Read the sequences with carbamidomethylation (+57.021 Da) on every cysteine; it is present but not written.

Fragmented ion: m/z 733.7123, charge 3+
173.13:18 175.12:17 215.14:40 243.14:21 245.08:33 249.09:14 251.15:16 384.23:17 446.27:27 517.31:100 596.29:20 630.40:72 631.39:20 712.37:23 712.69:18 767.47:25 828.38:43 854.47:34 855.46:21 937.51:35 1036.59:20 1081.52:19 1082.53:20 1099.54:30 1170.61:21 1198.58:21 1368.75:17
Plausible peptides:
#1 DEALRDQLASVM(+15.99)SHLAASIR | tentative
#2 DEALRDQLASVM(+15.99)SHLAASLR | tentative
The sequence fits with Ile and with Leu.
Observed mass: 2198.115 Da
What each peak is (top candidate):
mz,ion
175.12,y1
446.27,y4
517.31,y5
630.40,y6
384.23,y7(2+)
854.47,y8
245.08,b2
828.38,b7
1099.54,b10
1198.58,b11
1036.59,y10-64
1170.61,y11-17
1081.52,b10-18
1082.53,b10-17
712.37,precursor-64(3+)
251.15,internal HL

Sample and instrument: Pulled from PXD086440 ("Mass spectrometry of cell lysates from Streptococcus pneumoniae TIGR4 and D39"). Organisms in this study: Streptococcus pneumoniae TIGR4 and Streptococcus pneumoniae D39. Protein digestion was performed with trypsin. Recorded on Q Exactive HF.